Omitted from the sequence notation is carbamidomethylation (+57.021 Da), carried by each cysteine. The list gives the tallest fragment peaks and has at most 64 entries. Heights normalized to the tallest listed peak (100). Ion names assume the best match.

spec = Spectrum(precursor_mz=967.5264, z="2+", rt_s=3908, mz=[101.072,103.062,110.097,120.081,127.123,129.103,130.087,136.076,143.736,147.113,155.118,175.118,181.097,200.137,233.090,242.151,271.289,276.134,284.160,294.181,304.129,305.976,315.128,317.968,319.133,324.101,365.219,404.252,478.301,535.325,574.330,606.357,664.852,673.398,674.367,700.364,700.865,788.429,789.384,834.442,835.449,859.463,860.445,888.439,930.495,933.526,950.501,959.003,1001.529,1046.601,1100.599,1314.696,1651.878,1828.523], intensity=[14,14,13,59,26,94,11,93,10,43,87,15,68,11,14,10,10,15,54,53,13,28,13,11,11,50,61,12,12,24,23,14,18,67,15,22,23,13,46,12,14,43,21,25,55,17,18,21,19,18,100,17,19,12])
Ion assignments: {"immonium F": 120.081, "a1": 127.123, "y1-18": 129.103, "y1-17": 130.087, "immonium Y": 136.076, "y1": 147.113, "b1": 155.118, "internal AGI": 242.151, "b2": 284.160, "y2": 294.181, "y3": 365.219, "y4": 478.301, "y5": 535.325, "y6": 606.357, "b12(2+)": 664.852, "b13(2+)": 700.364, "b13(2+) 13C": 700.865, "b7": 789.384, "y8": 834.442, "a8": 860.445, "b8": 888.439, "y9": 933.526, "parent-17(2+)": 959.003, "b9": 1001.529, "y10": 1046.601, "b10": 1100.599}
First choice: (+26)-KEYGGLDVLVNNAGIAFK
Probability correct: 0.55
Next best: none found

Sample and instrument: The sample derives from Homo sapiens. Sample conditions: run type: fraction series; material: kidney cortex biopsy, pooled; fraction: gel slice 17. Protein cleavage by trypsin. The data come from Q Exactive HF.